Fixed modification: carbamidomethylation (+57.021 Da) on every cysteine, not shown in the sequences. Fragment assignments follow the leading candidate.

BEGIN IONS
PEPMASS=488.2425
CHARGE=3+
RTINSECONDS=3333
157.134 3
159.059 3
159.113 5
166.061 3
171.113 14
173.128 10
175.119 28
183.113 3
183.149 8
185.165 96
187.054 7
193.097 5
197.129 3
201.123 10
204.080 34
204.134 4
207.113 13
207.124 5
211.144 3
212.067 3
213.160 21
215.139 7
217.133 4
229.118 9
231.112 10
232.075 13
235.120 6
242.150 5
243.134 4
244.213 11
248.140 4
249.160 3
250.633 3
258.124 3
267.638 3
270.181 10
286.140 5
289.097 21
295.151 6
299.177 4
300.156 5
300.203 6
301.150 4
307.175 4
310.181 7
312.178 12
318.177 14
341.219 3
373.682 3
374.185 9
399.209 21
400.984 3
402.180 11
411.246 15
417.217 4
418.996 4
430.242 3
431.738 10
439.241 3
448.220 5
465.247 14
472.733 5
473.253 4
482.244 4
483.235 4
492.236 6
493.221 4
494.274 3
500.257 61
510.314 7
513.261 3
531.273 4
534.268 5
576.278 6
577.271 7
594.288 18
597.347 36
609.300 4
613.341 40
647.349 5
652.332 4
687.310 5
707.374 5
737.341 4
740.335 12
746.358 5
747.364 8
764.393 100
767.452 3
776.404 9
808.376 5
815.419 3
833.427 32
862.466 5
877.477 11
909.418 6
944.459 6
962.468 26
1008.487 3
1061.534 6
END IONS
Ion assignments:
* 175.119 = y1
* 312.178 = y2
* 399.209 = y3
* 500.257 = y4
* 250.633 = y4++
* 613.341 = y5
* 307.175 = y5++
* 776.404 = y6
* 833.427 = y7
* 417.217 = y7++
* 962.468 = y8
* 1061.534 = y9
* 531.273 = y9++
* 232.075 = b2
* 289.097 = b3
* 402.180 = b4
* 687.310 = b7
* 295.151 = y2-NH3
* 482.244 = y4-H2O
* 815.419 = y7-H2O
* 944.459 = y8-H2O
* 472.733 = y8-H2O++
* 483.235 = b5-H2O
* 204.080 = a2
* 374.185 = a4
* 242.150 = internal-AGL
* 286.140 = internal-VEG
* 341.219 = internal-AGLV
Candidates, best first:
  CAGLVEGYLTSHR | near certain, 99%
Modifications: only the fixed ones; Error: +1.5 ppm; Bond coverage: 11 of 12; Protein: Phospholipase B-like (EHI_114320, C4M8M7); Location: 76-88; Organism: Entamoeba histolytica; Neutral mass: 1461.706 Da; Order not shown by the fragments: C1-A2
Likely co-fragmented peptide: VIGIEFNGK/2 at m/z 488.78, with y2 204.134, b2 213.160, b3 270.181, y3 318.177, y4 465.247, y5 594.288, y6 707.374, y7 764.393, y8 877.477

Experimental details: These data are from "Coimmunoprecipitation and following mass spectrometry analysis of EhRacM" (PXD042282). Sample species: Entamoeba histolytica HM-1:IMSS. Conditions of this sample: strain: HM-1:IMSS; material: trophozoites; genotype: HA-EhRacM overexpression; treatment: DSP crosslinking; medium: BIS medium; extract: anti-HA co-immunoprecipitation eluate. The digesting enzyme was trypsin. Source instrument: Orbitrap Fusion Lumos.